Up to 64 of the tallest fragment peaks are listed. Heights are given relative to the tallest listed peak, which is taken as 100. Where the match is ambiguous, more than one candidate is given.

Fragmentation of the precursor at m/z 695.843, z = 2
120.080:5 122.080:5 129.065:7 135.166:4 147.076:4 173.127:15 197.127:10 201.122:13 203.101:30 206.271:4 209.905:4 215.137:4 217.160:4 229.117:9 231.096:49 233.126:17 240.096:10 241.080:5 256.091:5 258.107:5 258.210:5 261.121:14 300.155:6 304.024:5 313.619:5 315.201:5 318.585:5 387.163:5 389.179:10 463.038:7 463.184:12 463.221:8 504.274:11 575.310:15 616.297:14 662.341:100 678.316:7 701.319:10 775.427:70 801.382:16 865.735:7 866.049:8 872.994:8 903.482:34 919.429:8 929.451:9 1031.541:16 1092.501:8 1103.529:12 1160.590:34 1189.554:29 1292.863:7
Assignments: y4 at 504.274; y5 at 575.310; y6 at 662.341; y7 at 775.427; y8 at 903.482; y9 at 1031.541; y10 at 1160.590; b2 at 231.096; a2 at 203.101; internal LS-CO at 173.127; internal LS at 201.122; internal EQ-H2O at 240.096; internal EQ at 258.107
Ranking:
* TEEQQLSAELSR (confident)
Molecular formula: C56H95N17O24
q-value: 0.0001
Stretches of unproven order: T1-E2, E9-R12

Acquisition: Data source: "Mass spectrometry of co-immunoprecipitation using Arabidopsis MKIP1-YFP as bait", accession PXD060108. This one is from Arabidopsis thaliana. Recorded for this sample: strain: Col-0; extract: anti-YFP co-immunoprecipitate. The proteins were cleaved with trypsin. Source instrument: Q Exactive. Where isotope peaks gave a fragment's charge, it was converted to its singly charged m/z.